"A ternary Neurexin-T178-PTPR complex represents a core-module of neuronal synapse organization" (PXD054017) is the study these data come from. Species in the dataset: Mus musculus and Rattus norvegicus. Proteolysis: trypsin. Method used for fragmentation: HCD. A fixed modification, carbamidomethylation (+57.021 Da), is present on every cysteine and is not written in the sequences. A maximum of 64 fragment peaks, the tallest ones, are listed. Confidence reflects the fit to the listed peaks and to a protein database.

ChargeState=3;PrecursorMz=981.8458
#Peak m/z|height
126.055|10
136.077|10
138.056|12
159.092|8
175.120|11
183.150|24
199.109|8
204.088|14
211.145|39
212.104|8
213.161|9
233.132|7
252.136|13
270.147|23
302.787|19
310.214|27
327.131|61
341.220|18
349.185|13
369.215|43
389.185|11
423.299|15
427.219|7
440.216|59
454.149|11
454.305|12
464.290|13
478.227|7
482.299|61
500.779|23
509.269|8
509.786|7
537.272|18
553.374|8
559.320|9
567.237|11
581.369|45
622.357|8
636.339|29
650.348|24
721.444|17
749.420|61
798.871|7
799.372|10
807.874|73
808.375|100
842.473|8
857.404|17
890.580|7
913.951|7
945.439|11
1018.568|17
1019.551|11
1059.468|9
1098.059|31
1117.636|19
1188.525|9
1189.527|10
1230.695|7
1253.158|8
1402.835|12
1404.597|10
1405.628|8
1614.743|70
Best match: LPNDPLVPTAVLVPITDENHSATAESSR - 0.98
PTMs: none
Molecular formula: C127H207N35O45
Theoretical neutral mass: 2942.4985 Da
Error: +5.8 ppm
Matched intensity: 78%
Backbone bonds with an ion: 17 of 27
Precursor neutral mass: 2942.516 Da
Peak identities:
- y1, 175.12
- a2, 183.15
- internal PT, 199.11
- b2, 211.15
- internal PN, 212.10
- internal LV, 213.16
- internal PTA-H2O, 252.14
- internal PTA, 270.15
- internal PLV, 310.21
- internal PND, 327.13
- y3, 349.19
- internal VPTA, 369.22
- internal LVPI, 423.30
- internal PITD, 427.22
- b4, 440.22
- y4, 478.23
- internal PTAVL, 482.30
- b5, 537.27
- internal PTAVLV, 581.37
- a6, 622.36
- internal PNDPLV, 636.34
- b6, 650.35
- b7, 749.42
- y15-H2O²⁺, 798.87
- y15-NH3²⁺, 799.37
- y15²⁺, 807.87
- y8, 808.38
- y16²⁺, 857.40
- y17²⁺, 913.95
- y9, 945.44
- b10, 1018.57
- y10, 1059.47
- y21²⁺, 1098.06
- b11, 1117.64
- y11, 1188.53
- y11 isotope, 1189.53
- b12, 1230.70
- y13, 1404.60
- y15, 1614.74